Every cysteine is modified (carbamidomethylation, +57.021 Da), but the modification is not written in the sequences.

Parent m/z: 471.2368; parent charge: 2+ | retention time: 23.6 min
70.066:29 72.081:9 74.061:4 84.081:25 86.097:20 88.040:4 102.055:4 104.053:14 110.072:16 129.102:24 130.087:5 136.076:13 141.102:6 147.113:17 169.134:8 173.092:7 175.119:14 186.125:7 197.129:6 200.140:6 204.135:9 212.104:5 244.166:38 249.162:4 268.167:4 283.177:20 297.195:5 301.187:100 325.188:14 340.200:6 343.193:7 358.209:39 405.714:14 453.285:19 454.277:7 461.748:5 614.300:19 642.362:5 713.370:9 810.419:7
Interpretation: MPVSSQHR [firm, 98%]
Mods: none | Elemental formula: C38H64N14O12S | Error: +4.4 ppm | Bonds covered: 4 of 7 | Observed mass: 940.459 Da | Order not shown by the fragments: S4-H7
Peak labels:
  70.066 imm P
  72.081 imm V
  104.053 imm M
  110.072 imm H
  175.119 y1
  405.714 y7++
  614.300 y5
  713.370 y6
  810.419 y7

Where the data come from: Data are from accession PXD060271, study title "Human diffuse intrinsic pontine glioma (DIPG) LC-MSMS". In terms of species, the sample is from Homo sapiens. Cleavage enzyme: trypsin. Precursors were fragmented using HCD; instrument: Q Exactive HF.